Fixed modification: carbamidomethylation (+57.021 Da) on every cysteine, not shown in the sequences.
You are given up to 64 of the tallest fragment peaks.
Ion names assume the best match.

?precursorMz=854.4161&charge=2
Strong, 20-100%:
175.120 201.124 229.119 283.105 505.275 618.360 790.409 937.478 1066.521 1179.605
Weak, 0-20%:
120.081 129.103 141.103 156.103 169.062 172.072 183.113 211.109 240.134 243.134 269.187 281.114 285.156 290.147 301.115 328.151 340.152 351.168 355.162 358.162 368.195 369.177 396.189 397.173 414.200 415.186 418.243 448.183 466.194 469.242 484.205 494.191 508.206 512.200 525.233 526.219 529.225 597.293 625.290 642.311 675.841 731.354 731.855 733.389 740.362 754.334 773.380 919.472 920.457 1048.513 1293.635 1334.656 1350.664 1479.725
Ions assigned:
201.124,a(2)
937.478,y(8)
618.360,y(5)
1066.521,y(9)
790.409,y(7)
175.120,y(1)
505.275,y(4)
283.105,internal EGN-H2O
229.119,b(2)
1179.605,y(10)
301.115,internal EGN
1048.513,y(9)-H2O
1350.664,y(12)
512.200,b(5)-NH3
642.311,b(6)
733.389,y(6)
290.147,y(2)
243.134,internal IE
675.841,y(12)^2
529.225,b(5)
358.162,b(3)
172.072,internal GN
414.200,internal IEGN
625.290,b(6)-NH3
397.173,b(4)-H2O
1479.725,y(13)
731.855,y(13)-H2O^2 isotope
740.362,y(13)^2
285.156,internal GNL
754.334,b(7)-NH3
415.186,b(4)
120.081,imm F
731.354,y(13)-H2O^2
920.457,y(8)-NH3
919.472,y(8)-H2O
469.242,y(8)^2
340.152,b(3)-H2O
418.243,y(3)
773.380,y(7)-NH3
211.109,b(2)-H2O
Rank 1: DIEGNLEFGDISKDR
Probability correct: 99%
Mods: none | Formula: C72H114N20O28 | Mass error: +3.8 ppm | Matched intensity: 84% | Protein match: Podocan (PODN, Q7Z5L7) | Precursor neutral mass: 1706.818 Da

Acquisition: Sampled organism(s): Homo sapiens. Fragmentation by HCD.